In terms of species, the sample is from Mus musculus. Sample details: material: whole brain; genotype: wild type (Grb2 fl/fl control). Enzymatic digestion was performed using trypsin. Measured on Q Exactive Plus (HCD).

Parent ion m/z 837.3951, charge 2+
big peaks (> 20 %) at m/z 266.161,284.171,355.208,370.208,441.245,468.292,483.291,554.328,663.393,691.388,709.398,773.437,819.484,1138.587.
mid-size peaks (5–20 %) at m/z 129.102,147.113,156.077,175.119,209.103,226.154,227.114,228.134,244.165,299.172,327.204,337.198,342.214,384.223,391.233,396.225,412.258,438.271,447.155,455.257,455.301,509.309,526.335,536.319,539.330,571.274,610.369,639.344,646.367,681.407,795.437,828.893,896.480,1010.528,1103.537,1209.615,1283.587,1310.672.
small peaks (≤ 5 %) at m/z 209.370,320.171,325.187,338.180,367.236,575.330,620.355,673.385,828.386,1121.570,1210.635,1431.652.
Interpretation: DTM[+15.9949]TAQNTGVSTLYR
ID confidence: 90%
Alternatives: -
PTMs: oxidation on M3; Bonds covered: 9 of 14; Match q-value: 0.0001; Source protein: Catenin delta-2 (Ctnnd2, O35927); Protein's organism: Mus musculus
Assignments: 175.119 [y1] | 320.171 [y2-H2O] | 338.180 [y2] | 447.155 [b4-H2O] | 639.344 [y5] | 795.437 [y7] | 828.386 [prec-H2O²⁺] | 828.893 [prec-NH3²⁺] | 896.480 [y8] | 1010.528 [y9] | 1121.570 [y10-NH3] | 1138.587 [y10] | 1209.615 [y11] | 1310.672 [y12]